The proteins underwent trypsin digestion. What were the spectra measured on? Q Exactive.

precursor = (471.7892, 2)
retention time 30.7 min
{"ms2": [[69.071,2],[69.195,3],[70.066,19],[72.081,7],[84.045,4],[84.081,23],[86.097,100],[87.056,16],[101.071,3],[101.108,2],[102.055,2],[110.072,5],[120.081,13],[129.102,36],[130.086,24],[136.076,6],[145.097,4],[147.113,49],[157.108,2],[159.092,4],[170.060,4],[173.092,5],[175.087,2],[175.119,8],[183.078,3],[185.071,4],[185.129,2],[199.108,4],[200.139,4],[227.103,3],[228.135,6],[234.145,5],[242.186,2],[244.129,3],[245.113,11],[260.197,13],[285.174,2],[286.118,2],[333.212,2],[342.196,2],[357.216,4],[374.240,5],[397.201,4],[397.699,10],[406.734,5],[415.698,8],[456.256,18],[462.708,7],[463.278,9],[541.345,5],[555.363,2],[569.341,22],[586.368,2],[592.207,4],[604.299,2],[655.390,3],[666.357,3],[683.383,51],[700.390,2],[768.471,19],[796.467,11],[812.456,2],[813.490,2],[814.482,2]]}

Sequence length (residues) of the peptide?
8 residues.

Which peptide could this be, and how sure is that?
REVAINIK (98%)

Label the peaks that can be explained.
- 72.081: immonium V
- 84.045: immonium E-H2O
- 84.081: immonium K-NH3
- 86.097: immonium L/I
- 87.056: immonium N
- 101.108: immonium K
- 102.055: immonium E
- 129.102: y1-H2O
- 130.086: y1-NH3
- 147.113: y1
- 185.129: internal AI
- 200.139: internal IN-CO
- 228.135: internal IN
- 242.186: y2-H2O
- 260.197: y2
- 285.174: b5++
- 342.196: b6++
- 357.216: y3-NH3
- 374.240: y3
- 456.256: b4
- 463.278: parent-NH3++
- 541.345: a5
- 569.341: b5
- 655.390: a6
- 666.357: b6-NH3
- 683.383: b6
- 768.471: a7
- 796.467: b7

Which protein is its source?
Small ribosomal subunit protein uS13 (rpsM, A0A9W6LTE9, Methylocystis echinoides), residues 72 to 79 (shared; other genes: 1).

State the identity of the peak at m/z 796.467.
Peak m/z 796.467 -> b7: the first 7 residues (REVAINI), charge 1+.

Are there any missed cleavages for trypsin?
Missed after R1; count 1.

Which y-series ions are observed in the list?
y1, y2 and y3.